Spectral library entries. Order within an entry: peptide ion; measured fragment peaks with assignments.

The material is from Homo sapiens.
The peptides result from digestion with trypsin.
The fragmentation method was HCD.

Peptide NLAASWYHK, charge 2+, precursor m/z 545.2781
992.543|4.0
869.482|4.1
864.444|7.1
862.423|32.0 (y7)
829.496|11.1
814.441|3.7
791.384|16.4 (y6)
777.369|3.7
735.396|4.7
730.426|8.7
720.349|9.6 (y5)
716.312|5.5
688.318|4.8
645.275|4.5
633.313|4.7 (y4)
616.345|8.0
588.334|4.4
487.750|5.5
447.236|10.4 (y3)
388.220|49.7
370.205|5.2
360.154|4.3
333.154|4.6
301.130|8.8 (int. YH)
299.173|13.5 (b3)
284.172|33.3 (y2)
282.145|6.1 (b3-NH3)
266.162|15.4 (y2-H2O)
261.125|11.0
244.166|6.7
242.113|4.3
240.136|6.2
234.144|5.0
233.129|13.4
228.135|42.1 (b2)
216.135|3.9
211.108|10.8 (b2-NH3)
200.140|100.0 (a2)
191.085|4.9
183.113|22.3
175.120|19.6
173.128|4.0
169.133|5.0
159.092|14.8 (Imm-W)
158.092|3.8
157.133|4.1
156.076|7.3
155.118|16.3
155.082|8.8
147.113|18.1 (y1)
143.119|6.3
143.082|7.8 (int. AA)
141.102|8.6
136.076|15.3 (Imm-Y)
130.087|11.6 (y1-NH3)
130.065|3.6
129.103|30.6 (y1-H2O)
127.086|4.0
120.081|20.1
117.103|11.8
115.087|4.4 (int. AA-CO)
112.087|3.8
110.072|31.6 (Imm-H)
101.071|4.6
Probability correct: 0.99

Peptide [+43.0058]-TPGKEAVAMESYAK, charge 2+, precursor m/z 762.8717
1326.614|11.1
1309.597|12.8
1284.613|15.4 (y12 M+1)
1283.608|15.2 (y12)
1100.504|11.6
1098.512|83.7 (y10)
969.466|70.0 (y9)
930.440|9.4
930.194|13.9
898.429|48.4 (y8)
799.362|83.1 (y7)
759.180|18.1
758.980|13.2
758.784|16.2
758.581|13.0
754.359|49.8 (precursor-NH3^2)
753.756|28.5
753.576|36.0
753.374|35.0
753.176|42.6
752.982|19.4
750.369|10.3
749.973|12.2
749.775|21.3
749.572|9.7
744.965|13.0
741.367|100.0
732.364|12.0
728.326|33.1 (y6)
726.372|13.6 (b7)
719.353|14.7
712.349|33.3
703.835|28.5
690.843|44.3 (y13^2)
683.366|11.5
625.328|11.9
597.283|25.7 (y5)
584.301|10.5
566.299|9.9
513.266|10.6
468.245|40.6 (y4)
427.230|22.8 (b4)
410.203|20.4 (b4-NH3)
384.224|16.1
381.213|23.5 (y3)
341.144|11.0
326.182|14.1
309.156|9.8
283.175|12.1 (int. PGK)
273.155|31.2
256.128|13.6
238.118|15.1
233.129|10.3
218.149|42.1 (y2)
215.139|12.5
199.108|33.1
186.124|15.8 (int. GK)
171.113|60.7 (int. AV)
155.082|11.5 (int. PG)
147.113|42.3 (y1)
136.076|65.0 (Imm-Y)
130.087|26.9 (y1-NH3)
129.102|65.6 (y1-H2O)
127.087|29.3 (int. PG-CO)
Probability correct: 0.98

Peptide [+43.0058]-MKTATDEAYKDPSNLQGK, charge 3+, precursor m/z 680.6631
1400.672|6.7
1220.634|6.8 (y11)
1160.518|6.1
1151.565|6.6
1149.590|14.1 (y10)
1105.518|9.8
995.430|23.0
986.526|20.0 (y9)
964.976|10.8
946.457|15.6
908.434|52.7
900.420|6.3
873.416|9.6
872.914|8.2
869.417|100.0 (y16^2)
860.413|15.9 (y16-H2O^2)
858.432|35.6 (y8)
837.394|15.4
835.385|6.3
818.895|31.6 (y15^2)
783.376|28.3 (y14^2)
743.404|82.2 (y7)
733.357|7.5 (y13^2 M+1)
732.851|7.1 (y13^2)
725.390|9.8 (y7-H2O)
700.842|15.9
675.335|19.0 (y12^2)
672.821|6.2
669.313|8.1
666.331|8.2 (y12-H2O^2)
617.312|6.7
580.762|8.1
571.237|9.0
534.271|9.1
506.276|10.4
445.277|6.3 (y4)
421.186|82.1
417.163|7.8 (int. ATDE)
404.196|7.5 (b3)
402.179|7.6
387.170|8.7 (b3-NH3)
350.147|33.9
332.192|11.2 (y3)
331.233|38.5
331.143|19.4
322.155|11.8
316.115|6.4 (int. DEA)
315.166|8.4 (y3-NH3)
314.182|6.7 (y3-H2O)
304.125|12.8
303.148|28.1 (b2)
286.121|14.5 (b2-NH3)
279.134|15.9
260.196|23.2
260.143|8.9
258.125|22.2
227.175|13.6
213.106|9.7
204.135|21.9 (y2)
199.180|22.4
191.082|8.3
173.092|9.3 (int. TA)
159.092|7.1
147.113|19.9 (y1)
Probability correct: 0.99

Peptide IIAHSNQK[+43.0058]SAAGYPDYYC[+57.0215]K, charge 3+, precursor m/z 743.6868
1294.541|9.5 (y11)
1221.628|7.9 (b12)
1207.503|10.9 (y10)
1204.614|5.5 (b12-NH3)
1180.512|8.1
1136.468|23.6 (y9)
1065.432|38.6 (y8)
1008.407|14.0 (y7)
943.519|7.3
935.508|5.5 (b8)
923.457|7.0
921.487|5.1
858.933|10.8
845.349|100.0 (y6)
794.413|7.9
781.433|23.5
764.407|19.4 (b7)
748.294|7.0 (y5)
734.395|7.4
733.900|5.8
729.892|10.8
699.256|4.9
687.366|7.8
679.369|6.4
636.347|8.5 (b6)
633.269|24.1 (y4)
600.333|5.7
598.346|10.5
590.757|9.2
570.348|5.2
539.214|5.7 (int. YPDY)
538.786|7.9
538.286|5.0 (b10-H2O^2)
529.773|7.8
522.304|4.9 (b5)
511.770|6.1 (b9^2)
511.215|6.9
503.265|16.2 (b9-NH3^2)
502.767|12.3 (b9-H2O^2)
502.323|23.7
494.254|13.4
486.256|4.7
485.742|4.9
485.261|43.9
470.206|21.3 (y3)
468.258|8.9 (b8^2)
459.744|11.3 (b8-NH3^2)
423.177|23.9 (y6^2)
389.238|8.7
376.149|12.9 (int. YPD)
372.176|5.1
371.230|6.8
356.217|13.8
307.143|27.4 (y2)
280.111|7.3
260.197|17.4
244.166|8.0
243.134|22.9
230.113|5.5 (int. SAA)
227.175|7.5 (b2)
215.139|5.6
213.087|13.9 (int. PD)
199.180|15.2 (a2)
193.097|4.7
Probability correct: 0.98